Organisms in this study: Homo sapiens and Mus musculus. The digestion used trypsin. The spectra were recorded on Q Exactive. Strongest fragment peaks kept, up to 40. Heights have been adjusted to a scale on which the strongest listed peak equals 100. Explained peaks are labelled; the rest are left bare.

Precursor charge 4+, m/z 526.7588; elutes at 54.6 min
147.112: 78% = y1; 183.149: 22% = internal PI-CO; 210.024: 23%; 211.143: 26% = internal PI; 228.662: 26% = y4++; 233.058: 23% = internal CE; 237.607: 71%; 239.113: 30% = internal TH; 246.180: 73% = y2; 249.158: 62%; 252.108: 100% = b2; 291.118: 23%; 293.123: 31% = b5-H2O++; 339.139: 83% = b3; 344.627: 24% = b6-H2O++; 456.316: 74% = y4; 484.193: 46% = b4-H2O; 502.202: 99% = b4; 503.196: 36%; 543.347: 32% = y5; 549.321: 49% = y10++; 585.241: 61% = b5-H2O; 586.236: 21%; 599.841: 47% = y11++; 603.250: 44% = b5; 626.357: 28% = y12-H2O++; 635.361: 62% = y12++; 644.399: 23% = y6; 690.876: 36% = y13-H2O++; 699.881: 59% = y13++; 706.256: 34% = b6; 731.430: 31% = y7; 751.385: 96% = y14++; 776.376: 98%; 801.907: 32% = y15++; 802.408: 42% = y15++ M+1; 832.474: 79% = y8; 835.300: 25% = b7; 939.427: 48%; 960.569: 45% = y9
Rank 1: HNSYTCEATHKTSTSPIVK
Estimated confidence: very high
Modified residues: none
Precursor error: +0.3 ppm
Backbone bonds with an ion: 16 of 18
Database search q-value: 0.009